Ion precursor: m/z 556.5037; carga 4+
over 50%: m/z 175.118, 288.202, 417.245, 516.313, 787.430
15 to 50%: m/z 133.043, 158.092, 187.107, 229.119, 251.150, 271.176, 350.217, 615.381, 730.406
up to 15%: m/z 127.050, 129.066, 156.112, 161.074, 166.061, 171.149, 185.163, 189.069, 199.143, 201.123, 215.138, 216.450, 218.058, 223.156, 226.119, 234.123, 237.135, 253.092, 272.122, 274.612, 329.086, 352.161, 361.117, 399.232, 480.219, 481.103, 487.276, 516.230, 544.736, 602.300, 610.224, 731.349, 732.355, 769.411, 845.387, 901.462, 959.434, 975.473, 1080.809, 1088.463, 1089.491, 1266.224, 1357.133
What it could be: {"LHVHDENNEC(+57.02)GMGDVVEIR": 0.99}
Modifications: carbamidomethylation on C10
Precursor error: +0.6 ppm
Bond coverage: 15 of 18
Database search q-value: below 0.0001
Taxon: Proteus mirabilis
Precursor neutral mass: 2221.986 Da
Stretches of unproven order: L1-H2, C10-M12
Interpreted peaks:
- 288.20: y2
- 516.31: y4
- 417.25: y3
- 175.12: y1
- 787.43: y7
- 615.38: y5
- 251.15: b2
- 158.09: y1-NH3
- 271.18: y2-NH3
- 133.04: immonium C(cam)
- 350.22: b3
- 730.41: y6
- 229.12: internal VE
- 959.43: b8
- 602.30: b5
- 399.23: y3-H2O
- 845.39: b7
- 487.28: b4
- 171.15: internal VV-CO
- 272.12: internal GDV
- 201.12: internal VE-CO
- 237.14: internal HV
- 223.16: a2
- 218.06: internal C(+57.02)G
- 199.14: internal VV
- 189.07: internal GM
- 161.07: internal GM-CO
- 480.22: b8++
- 361.12: internal GMGD
- 544.74: b9++
- 352.16: internal VHD
- 253.09: internal HD
- 769.41: y7-H2O
- 731.35: b6

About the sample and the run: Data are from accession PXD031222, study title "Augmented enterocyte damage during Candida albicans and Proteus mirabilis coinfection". The study covers Candida albicans and Proteus mirabilis HI4320. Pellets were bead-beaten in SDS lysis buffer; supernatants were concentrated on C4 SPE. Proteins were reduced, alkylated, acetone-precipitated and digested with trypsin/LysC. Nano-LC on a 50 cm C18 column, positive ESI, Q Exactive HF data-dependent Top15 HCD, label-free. Sample details: strain: HI4320; medium: KBM cell culture medium; treatment: none (unconditioned medium); time: 5 h. Proteolysis: trypsin. Measurements were performed with Q Exactive HF as the instrument.